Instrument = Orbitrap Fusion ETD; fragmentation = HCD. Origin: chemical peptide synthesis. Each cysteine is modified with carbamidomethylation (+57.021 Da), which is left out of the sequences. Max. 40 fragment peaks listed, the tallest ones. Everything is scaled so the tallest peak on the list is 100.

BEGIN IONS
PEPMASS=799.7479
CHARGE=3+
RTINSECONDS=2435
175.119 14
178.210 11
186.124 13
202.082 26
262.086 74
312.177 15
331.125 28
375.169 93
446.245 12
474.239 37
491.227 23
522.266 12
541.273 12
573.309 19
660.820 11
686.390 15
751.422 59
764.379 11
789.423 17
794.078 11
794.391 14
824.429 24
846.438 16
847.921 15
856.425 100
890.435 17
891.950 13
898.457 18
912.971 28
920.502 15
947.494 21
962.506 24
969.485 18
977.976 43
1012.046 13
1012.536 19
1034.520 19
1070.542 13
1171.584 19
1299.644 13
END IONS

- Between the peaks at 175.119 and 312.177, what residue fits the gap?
  The residue mass of histidine (H) is 137.059, which matches the gap of 137.058.

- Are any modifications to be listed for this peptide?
  Yes. Reportable: oxidation on M1 and oxidation on M15.

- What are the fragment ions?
  y1: 175.12
y2: 312.18
y6: 751.42
y8: 969.49
y9: 1070.54
y10: 1171.58
y11: 1299.64
y15^2: 856.43
y16^2: 912.97
y17^2: 962.51
y18^2: 1012.05
b2: 262.09
b3: 375.17
b4: 474.24
b5: 573.31
b6: 686.39
y15-CH4SO^2: 824.43
y15-NH3^2: 847.92
a4: 446.25
parent-NH3^3: 794.08
y18^2+i: 1012.54

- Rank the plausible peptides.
  1. M[Oxidation]NLVVIPDSLQTTAM[Oxidation]PQTLHR (near certain, 99%)

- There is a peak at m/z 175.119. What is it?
  m/z 175.119 corresponds to y1, i.e. the last residue (R), charge 1+.